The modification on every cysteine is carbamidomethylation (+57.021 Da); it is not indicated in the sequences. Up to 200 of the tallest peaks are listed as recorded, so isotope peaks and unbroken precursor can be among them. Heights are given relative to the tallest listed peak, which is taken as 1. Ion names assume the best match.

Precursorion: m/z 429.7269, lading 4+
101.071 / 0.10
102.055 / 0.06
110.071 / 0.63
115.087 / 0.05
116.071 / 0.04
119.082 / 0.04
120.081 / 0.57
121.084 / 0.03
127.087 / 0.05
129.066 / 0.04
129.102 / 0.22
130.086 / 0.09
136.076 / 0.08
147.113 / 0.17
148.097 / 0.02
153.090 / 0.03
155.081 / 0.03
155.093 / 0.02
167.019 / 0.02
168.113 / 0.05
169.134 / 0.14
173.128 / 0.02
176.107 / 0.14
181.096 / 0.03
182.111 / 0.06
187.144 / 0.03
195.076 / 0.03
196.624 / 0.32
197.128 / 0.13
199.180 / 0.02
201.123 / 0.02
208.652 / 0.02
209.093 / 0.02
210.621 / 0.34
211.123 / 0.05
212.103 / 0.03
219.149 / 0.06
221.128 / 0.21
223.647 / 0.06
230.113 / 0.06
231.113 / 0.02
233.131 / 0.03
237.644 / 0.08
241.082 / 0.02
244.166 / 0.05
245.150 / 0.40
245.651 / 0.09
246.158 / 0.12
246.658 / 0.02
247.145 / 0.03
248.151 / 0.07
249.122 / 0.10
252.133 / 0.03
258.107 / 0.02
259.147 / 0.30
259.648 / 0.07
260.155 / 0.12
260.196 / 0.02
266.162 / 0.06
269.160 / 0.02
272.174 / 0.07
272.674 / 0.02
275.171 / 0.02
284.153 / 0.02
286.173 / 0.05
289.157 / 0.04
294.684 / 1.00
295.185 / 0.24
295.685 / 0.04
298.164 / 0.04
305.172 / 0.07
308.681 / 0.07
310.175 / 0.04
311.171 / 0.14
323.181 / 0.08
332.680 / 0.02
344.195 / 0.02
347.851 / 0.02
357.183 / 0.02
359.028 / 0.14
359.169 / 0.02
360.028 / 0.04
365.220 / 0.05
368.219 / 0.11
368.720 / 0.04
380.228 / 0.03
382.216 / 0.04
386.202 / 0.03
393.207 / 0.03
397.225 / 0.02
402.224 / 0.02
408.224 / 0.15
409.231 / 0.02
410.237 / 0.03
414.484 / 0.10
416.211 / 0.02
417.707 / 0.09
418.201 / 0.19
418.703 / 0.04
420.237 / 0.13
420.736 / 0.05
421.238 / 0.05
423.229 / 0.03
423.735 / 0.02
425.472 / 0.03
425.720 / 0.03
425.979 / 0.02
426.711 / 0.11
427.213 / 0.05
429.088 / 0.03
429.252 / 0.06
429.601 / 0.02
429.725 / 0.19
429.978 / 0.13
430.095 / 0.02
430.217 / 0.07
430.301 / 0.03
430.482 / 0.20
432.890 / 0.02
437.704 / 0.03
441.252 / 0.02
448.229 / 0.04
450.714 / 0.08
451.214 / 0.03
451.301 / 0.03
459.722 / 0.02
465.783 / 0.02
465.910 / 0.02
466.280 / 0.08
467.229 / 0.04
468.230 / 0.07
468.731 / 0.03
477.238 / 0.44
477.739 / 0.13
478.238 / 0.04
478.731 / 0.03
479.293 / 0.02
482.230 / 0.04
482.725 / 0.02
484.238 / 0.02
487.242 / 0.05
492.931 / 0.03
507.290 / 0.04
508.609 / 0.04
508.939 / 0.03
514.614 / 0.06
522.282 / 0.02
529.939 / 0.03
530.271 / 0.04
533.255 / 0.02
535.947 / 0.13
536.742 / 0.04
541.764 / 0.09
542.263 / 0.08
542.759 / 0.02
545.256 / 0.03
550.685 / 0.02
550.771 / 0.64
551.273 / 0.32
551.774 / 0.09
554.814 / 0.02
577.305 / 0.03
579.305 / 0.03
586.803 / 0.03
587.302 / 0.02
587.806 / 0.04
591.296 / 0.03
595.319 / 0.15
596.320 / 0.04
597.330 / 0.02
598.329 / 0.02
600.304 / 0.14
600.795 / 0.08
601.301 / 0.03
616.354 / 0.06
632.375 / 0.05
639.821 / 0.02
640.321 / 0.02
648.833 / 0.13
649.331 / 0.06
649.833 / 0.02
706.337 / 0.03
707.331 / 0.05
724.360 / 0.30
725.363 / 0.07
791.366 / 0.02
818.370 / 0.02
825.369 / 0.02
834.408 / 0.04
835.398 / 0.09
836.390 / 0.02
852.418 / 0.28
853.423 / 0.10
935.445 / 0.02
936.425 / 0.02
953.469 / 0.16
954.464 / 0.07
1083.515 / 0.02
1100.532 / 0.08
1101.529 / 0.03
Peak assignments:
- y1 +K, 147.113
- y2 +Y, 310.175
- y3 +R, 466.280
- y4 +E, 595.319
- y4²⁺, 298.164
- y5 +E, 724.360
- y6 +Q, 852.418
- y6²⁺, 426.711
- y7 +T, 953.469
- y7²⁺, 477.238
- y8 +F, 1100.532
- y8²⁺, 550.771
- y9²⁺ +V, 600.304
- y10²⁺ +P, 648.833
- y10³⁺, 432.890
- b2 +HK, 266.162
- b3 +G, 323.181
- b4 +P, 420.237
- b4²⁺, 210.621
- b5²⁺ +P, 259.147
- b6 +V, 616.354
- b6²⁺, 308.681
- b7²⁺ +F, 382.216
- y1-H2O, 129.102
- y1-NH3, 130.086
- y4-H2O, 577.305
- y4-H2O²⁺, 289.157
- y5-NH3, 707.331
- y6-H2O, 834.408
- y6-NH3, 835.398
- y6-H2O²⁺, 417.707
- y6-NH3²⁺, 418.201
- y7-H2O²⁺, 468.230
- y8-NH3, 1083.515
- y8-H2O²⁺, 541.764
- y9-H2O²⁺, 591.296
- y10-H2O²⁺, 639.821
- b2-H2O, 248.151
- b3-H2O, 305.172
- b3-H2O²⁺, 153.090
- b4-H2O, 402.224
- p-NH3⁴⁺, 425.472
- p⁴⁺, 429.725
- int GP-CO, 127.087
- int GP, 155.081
- int PV-CO, 169.134
- int PV, 197.128
- int TQ-H2O, 212.103
- int VF-CO, 219.149
- int FT-CO, 221.128
- int TQ, 230.113
- int FT-H2O, 231.113
- int VF, 247.145
- int FT, 249.122
- int GPP, 252.133
- int QE, 258.107
- int PVF, 344.195
- int KGPP, 380.228
- int PPVF, 441.252
- imm Q, 101.071
- imm E, 102.055
- imm H, 110.071
- imm F, 120.081
- imm Y, 136.076
- imm F+i, 121.084
- b4²⁺+i, 211.123
- b5²⁺+i, 259.648
- y6-NH3²⁺+i, 418.703
- b4+i, 421.238
- p-NH3⁴⁺+i, 425.720
- y6²⁺+i, 427.213
- p⁴⁺+i, 429.978
- y7-H2O²⁺+i, 468.731
- y7²⁺+i, 477.739
- y7²⁺+2i, 478.238
- y8-H2O²⁺+i, 542.263
- y8²⁺+i, 551.273
- y8²⁺+2i, 551.774
- y4+i, 596.320
- y10-H2O²⁺+i, 640.321
- y10²⁺+i, 649.331
- y10²⁺+2i, 649.833
- y5+i, 725.363
- y6+i, 853.423
- y7+i, 954.464
- y8+i, 1101.529
Sequence: HKGPPVFTQEERYK
Match confidence: 0.99
Monoisotopic mass: 1714.8791 Da; Error: -0.4 ppm; Bonds covered: 12 of 13; Source protein: Ethanolamine-phosphate cytidylyltransferase (PCYT2, Q99447); Protein positions: 65-78; Order not shown by the fragments: H1-K2

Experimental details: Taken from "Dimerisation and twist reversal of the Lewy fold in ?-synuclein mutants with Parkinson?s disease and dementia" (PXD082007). Material from Homo sapiens was analysed. Recorded for this sample: material: brain; extract: sarkosyl-insoluble fraction; clinical group: Parkinson's disease; method: label-free LC-MS/MS, Q Exactive Plus. The digest was prepared with trypsin. Fragmentation: HCD.